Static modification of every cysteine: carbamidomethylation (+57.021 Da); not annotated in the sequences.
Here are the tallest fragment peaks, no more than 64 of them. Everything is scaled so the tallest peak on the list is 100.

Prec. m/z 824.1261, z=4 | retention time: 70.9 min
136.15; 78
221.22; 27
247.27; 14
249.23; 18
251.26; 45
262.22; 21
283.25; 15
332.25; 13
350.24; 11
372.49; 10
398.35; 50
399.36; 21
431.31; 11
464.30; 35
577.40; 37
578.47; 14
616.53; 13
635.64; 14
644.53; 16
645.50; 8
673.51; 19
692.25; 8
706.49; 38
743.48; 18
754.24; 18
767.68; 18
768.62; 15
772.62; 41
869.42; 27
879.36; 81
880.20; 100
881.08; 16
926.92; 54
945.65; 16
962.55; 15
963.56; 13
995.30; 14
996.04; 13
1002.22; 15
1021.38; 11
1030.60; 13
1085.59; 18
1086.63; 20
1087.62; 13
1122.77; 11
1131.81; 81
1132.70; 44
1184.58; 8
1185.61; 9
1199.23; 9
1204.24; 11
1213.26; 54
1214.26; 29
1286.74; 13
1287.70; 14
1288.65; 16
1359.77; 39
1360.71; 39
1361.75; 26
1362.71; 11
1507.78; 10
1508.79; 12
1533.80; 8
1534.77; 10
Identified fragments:
m/z 136.15: Imm-Y
m/z 262.22: y2
m/z 283.25: a2
m/z 350.24: b6++
m/z 464.30: y4
m/z 577.40: y5
m/z 578.47: y5 13C
m/z 706.49: y6
m/z 767.68: y13++
m/z 869.42: y7
m/z 945.65: b16++
m/z 995.30: y26+++
m/z 1002.22: b17++
m/z 1030.60: b18++
m/z 1122.77: b20-H2O++
m/z 1131.81: b20++
m/z 1184.58: b10
m/z 1204.24: b21-H2O++
m/z 1213.26: b21++
m/z 1287.70: a11
m/z 1507.78: b26-H2O++
m/z 1533.80: y13
m/z 1534.77: y13 13C
Proposed peptide: YFETSALKEDMTRSTELGSDYYELSDSR - 90%
PTMs: none
Formula: C141H213N35O54S
Calculated mass: 3292.4718 Da
Error: +1.1 ppm
Intensity explained: 36%
Bonds covered: 13 of 27
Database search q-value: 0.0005
Source protein: Microtubule-associated protein 2 (Map2, P20357)
Neutral mass: 3292.475 Da
Order not fixed by the main ion series: Y1-F2, E3-A6, L7-D10, M11-T15, S19-D20, S25-D26, S27-R28

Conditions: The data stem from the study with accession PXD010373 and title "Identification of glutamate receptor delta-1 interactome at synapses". Origin (species): Mus musculus. Synaptic membranes from P15 brains; IP with anti-GluD1 or rabbit IgG cross-linked to protein G magnetic beads; on-bead trypsin/LysC digestion, C18 StageTip; nanoLC C18 50 cm, 100 min gradient; Orbitrap Fusion, HCD, ion trap MS/MS. Digestion: trypsin. Instrument: Orbitrap Fusion Lumos, HCD. MS2 resolution: low (0.5 m/z tolerance).